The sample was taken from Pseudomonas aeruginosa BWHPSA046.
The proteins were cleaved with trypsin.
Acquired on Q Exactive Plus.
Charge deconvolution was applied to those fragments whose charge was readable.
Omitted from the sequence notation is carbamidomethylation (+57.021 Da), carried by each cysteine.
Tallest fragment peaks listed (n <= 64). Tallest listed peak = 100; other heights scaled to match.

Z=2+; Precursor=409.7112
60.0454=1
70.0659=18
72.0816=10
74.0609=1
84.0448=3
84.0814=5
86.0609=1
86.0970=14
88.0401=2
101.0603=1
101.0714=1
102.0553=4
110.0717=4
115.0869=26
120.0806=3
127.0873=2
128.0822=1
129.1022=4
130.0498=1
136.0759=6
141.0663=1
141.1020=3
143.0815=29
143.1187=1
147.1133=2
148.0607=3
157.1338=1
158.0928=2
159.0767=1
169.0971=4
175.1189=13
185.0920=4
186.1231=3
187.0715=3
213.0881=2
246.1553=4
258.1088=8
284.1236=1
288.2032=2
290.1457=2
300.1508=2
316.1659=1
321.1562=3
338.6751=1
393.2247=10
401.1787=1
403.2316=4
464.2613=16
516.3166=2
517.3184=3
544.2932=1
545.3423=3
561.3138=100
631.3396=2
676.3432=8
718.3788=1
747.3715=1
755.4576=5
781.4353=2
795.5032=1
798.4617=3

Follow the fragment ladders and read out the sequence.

The uncharged mass of the precursor at m/z 409.7112 (2+) is 817.408 Da.

With water plus a proton (19.018) as the starting point, the y ladder from the C-terminus reads:
y1 175.1189: +156.1011 = R
y2 246.1553: +71.0364 = A
y3 393.2247: +147.0694 = F
y4 464.2613: +71.0366 = A
y5 561.3138: +97.0525 = P
y6 676.3432: +115.0294 = D
y7 747.3715: +71.0283 = A
Step from the last y ion to MH+: 71.04 = A

The b ladder begins at 1.007 (a proton) and is read from the N-terminus:
b2 143.0815: +142.0742 = maybe A + A
b3 258.1088: +115.0273 = D

The peptide AADPAFAR is the match, with a theoretical mass of 817.408 Da.

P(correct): 99%
Peak annotations:
immonium P 70.0659
immonium D 88.0401
a2 115.0869
immonium F 120.0806
int. PA-CO 141.1020
b2 143.0815
y1-NH3 158.0928
int. AD-CO 159.0767
int. PA 169.0971
y1 175.1189
int. DP-CO 185.0920
int. AD 187.0715
int. DP 213.0881
y2 246.1553
b3 258.1088
int. ADP 284.1236
int. PAF 316.1659
y6²⁺ 338.6751
y3 393.2247
y4 464.2613
y5-NH3 544.2932
y5 561.3138
y6 676.3432
y7 747.3715